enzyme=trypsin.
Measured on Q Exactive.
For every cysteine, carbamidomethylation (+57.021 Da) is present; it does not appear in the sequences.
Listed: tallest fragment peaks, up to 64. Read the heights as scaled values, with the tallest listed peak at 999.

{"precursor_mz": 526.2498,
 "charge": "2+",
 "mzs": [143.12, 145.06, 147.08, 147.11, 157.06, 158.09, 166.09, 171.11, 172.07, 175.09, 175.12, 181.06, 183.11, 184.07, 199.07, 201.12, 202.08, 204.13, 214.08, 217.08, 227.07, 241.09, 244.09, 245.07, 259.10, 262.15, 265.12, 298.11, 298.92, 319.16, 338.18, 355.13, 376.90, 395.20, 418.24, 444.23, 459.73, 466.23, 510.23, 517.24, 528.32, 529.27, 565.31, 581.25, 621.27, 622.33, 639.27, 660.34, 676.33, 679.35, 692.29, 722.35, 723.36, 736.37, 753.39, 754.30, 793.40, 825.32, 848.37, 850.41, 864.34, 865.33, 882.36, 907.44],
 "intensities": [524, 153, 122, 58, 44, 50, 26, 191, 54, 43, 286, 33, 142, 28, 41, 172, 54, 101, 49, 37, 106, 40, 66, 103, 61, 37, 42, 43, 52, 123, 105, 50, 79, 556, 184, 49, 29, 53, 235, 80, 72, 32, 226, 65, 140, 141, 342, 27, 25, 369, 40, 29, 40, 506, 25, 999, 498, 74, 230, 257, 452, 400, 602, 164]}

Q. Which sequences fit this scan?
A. SGGGGGGGFGRVS (near certain, 99%)

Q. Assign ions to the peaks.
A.
ion	m/z
y8	736.37
y9	793.40
y7	679.35
y10	850.41
y5	565.31
y4	418.24
y11	907.44
b2	145.06
y6	622.33
precursor-H2O++	517.24
b4	259.10
internal GGG	172.07
b3	202.08
b6-H2O	355.13
b5-H2O	298.11
b4-H2O	241.09
b3-H2O	184.07

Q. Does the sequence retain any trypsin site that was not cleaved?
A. 1 left uncut: after R11.